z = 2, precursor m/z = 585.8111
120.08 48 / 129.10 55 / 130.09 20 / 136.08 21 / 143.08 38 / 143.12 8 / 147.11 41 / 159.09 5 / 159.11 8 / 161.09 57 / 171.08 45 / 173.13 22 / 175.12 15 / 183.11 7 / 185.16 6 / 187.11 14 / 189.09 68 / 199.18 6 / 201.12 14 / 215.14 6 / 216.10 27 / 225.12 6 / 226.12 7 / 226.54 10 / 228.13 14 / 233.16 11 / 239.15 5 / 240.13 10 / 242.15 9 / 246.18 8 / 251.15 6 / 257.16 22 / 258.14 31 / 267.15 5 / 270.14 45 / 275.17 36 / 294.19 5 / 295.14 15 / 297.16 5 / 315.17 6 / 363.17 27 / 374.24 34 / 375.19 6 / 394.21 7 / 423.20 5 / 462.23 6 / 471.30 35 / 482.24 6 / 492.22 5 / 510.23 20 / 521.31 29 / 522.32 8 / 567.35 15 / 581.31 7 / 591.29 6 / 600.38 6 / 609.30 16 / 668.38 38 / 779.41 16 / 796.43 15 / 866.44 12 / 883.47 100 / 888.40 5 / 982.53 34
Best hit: STVSQFFVQK
How sure: 99%
Modified residues: none
Cleavages seen: 8 of 9
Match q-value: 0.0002
Protein: Dephospho-CoA kinase (coaE, H9UDI6)
Organism: Fervidobacterium pennivorans
Precursor neutral mass: 1169.608 Da
Residues the ladder does not order: S1-T2
Peak identities:
120.08 48 imm(F) / 129.10 55 y1-18 / 130.09 20 y1-17 / 136.08 21 unknown / 143.08 38 unknown / 143.12 8 unknown / 147.11 41 y1 / 159.09 5 unknown / 159.11 8 int(VS-28) / 161.09 57 a2 / 171.08 45 b2-18 / 173.13 22 int(TV-28) / 175.12 15 unknown / 183.11 7 int(TV-18) / 185.16 6 unknown / 187.11 14 int(VS) / 189.09 68 b2 / 199.18 6 unknown / 201.12 14 int(TV) / 215.14 6 unknown / 216.10 27 int(SQ) / 225.12 6 unknown / 226.12 7 unknown / 226.54 10 unknown / 228.13 14 int(VQ) / 233.16 11 unknown / 239.15 5 unknown / 240.13 10 unknown / 242.15 9 unknown / 246.18 8 unknown / 251.15 6 unknown / 257.16 22 y2-18 / 258.14 31 y2-17 / 267.15 5 int(FF-28) / 270.14 45 b3-18 / 275.17 36 y2 / 294.19 5 unknown / 295.14 15 int(FF) / 297.16 5 int(VSQ-18) / 315.17 6 int(VSQ) / 363.17 27 int(SQF) / 374.24 34 y3 / 375.19 6 b4 / 394.21 7 int(FFV) / 423.20 5 unknown / 462.23 6 int(VSQF) / 471.30 35 unknown / 482.24 6 unknown / 492.22 5 unknown / 510.23 20 int(SQFF) / 521.31 29 y4 / 522.32 8 unknown / 567.35 15 unknown / 581.31 7 unknown / 591.29 6 unknown / 600.38 6 unknown / 609.30 16 unknown / 668.38 38 y5 / 779.41 16 y6-17 / 796.43 15 y6 / 866.44 12 y7-17 / 883.47 100 y7 / 888.40 5 unknown / 982.53 34 y8

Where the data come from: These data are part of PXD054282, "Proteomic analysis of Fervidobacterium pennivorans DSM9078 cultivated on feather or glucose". Species: Fervidobacterium pennivorans DSM 9078. The enzyme used for digestion was trypsin. Spectra were acquired on Orbitrap Exploris 480.